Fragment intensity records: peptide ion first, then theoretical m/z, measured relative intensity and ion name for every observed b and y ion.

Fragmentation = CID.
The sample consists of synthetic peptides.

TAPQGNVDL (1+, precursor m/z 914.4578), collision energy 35
270.145 1 b3
346.197 1 y3
398.203 1 b4
455.225 1 b5
460.240 1 y4
517.262 1 y5
569.268 1 b6
645.320 1 y6
668.336 11 b7
742.373 100 y7
783.363 5 b8
813.410 1 y8

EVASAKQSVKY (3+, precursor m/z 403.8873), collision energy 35
182.081 4 y1
205.126 1 y3++
229.118 3 b2
248.642 5 y4++
293.663 1 b6++
300.155 1 b3
310.176 5 y2
312.671 17 y5++
357.693 1 b7++
376.719 55 y6++
409.245 13 y3
412.237 47 y7++
455.753 100 y8++
458.225 1 b5
491.272 95 y9++
496.277 54 y4
514.790 3 b10++
540.806 3 y10++
586.320 3 b6
624.335 5 y5
714.378 1 b7
752.430 1 y6
900.479 1 b9
910.499 1 y8

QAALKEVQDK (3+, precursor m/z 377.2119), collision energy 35
147.113 13 y1
195.603 4 y3++
200.103 6 b2
245.137 4 y4++
256.663 2 b5++
262.140 13 y2
271.140 2 b3
309.658 12 y5++
321.184 1 b6++
384.224 2 b4
390.198 52 y3
430.248 70 y7++
434.748 2 b8++
465.766 100 y8++
489.267 28 y4
492.261 21 b9++
501.285 18 y9++
512.319 3 b5
618.309 24 y5
641.362 1 b6
740.430 1 b7
746.404 1 y6

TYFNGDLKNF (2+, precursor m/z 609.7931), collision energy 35
265.118 31 b2
280.129 19 y2
318.671 1 y5++
347.182 1 y6++
404.203 1 y7++
408.224 27 y3
412.187 14 b3
470.232 9 b8++
477.738 19 y8++
521.308 20 y4
527.254 76 b9++
559.269 8 y9++
583.251 13 b5
636.335 6 y5
693.357 24 y6
698.278 9 b6
807.400 35 y7
811.362 13 b7
939.457 36 b8
954.468 100 y8
1053.500 24 b9
1117.531 1 y9

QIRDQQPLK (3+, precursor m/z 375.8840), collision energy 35
147.113 12 y1
179.128 8 y3++
199.629 1 b3++
242.150 3 b2
243.158 4 y4++
257.143 4 b4++
260.197 3 y2
307.187 2 y5++
321.172 33 b5++
357.250 100 y3
364.701 84 y6++
385.201 2 b6++
398.251 1 b3
433.728 7 b7++
442.751 19 y7++
485.308 10 y4
490.270 16 b8++
499.293 11 y8++
513.278 13 b4
613.367 7 y5
641.337 5 b5
769.395 1 b6
866.448 1 b7

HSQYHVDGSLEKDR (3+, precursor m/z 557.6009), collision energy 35
175.119 14 y1
177.082 1 b3++
209.624 1 y3++
225.098 10 b2
274.145 2 y4++
290.146 4 y2
327.143 49 b5++
330.687 4 y5++
353.157 5 b3
374.203 4 y6++
376.677 19 b6++
402.714 73 y7++
418.241 18 y3
434.191 38 b7++
460.228 15 y8++
462.702 14 b8++
506.218 17 b9++
509.762 31 y9++
516.220 19 b4
547.283 31 y4
562.760 1 b10++
578.291 13 y10++
627.281 14 b11++
653.279 31 b5
659.823 13 y11++
660.367 20 y5
691.328 4 b12++
723.852 25 y12++
747.400 11 y6
748.842 44 b13++
752.347 7 b6
767.368 100 y13++
804.421 43 y7
867.374 24 b7
919.448 56 y8
924.396 1 b8
1011.428 1 b9
1018.516 16 y9
1124.512 1 b10
1155.575 1 y10
1253.555 1 b11
1318.639 1 y11

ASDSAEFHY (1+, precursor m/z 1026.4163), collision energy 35
319.140 16 y2
361.135 1 b4
432.173 1 b5
466.208 18 y3
561.215 4 b6
595.251 6 y4
666.288 4 y5
708.284 11 b7
753.320 37 y6
845.342 100 b8
868.347 8 y7
955.379 2 y8

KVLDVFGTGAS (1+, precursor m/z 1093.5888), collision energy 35
335.156 1 y4
341.255 1 b3
392.178 1 y5
456.282 7 b4
539.246 3 y6
555.350 16 b5
638.314 6 y7
702.419 27 b6
753.341 1 y8
759.440 14 b7
860.488 40 b8
866.425 2 y9
917.509 19 b9
965.494 1 y10
988.546 100 b10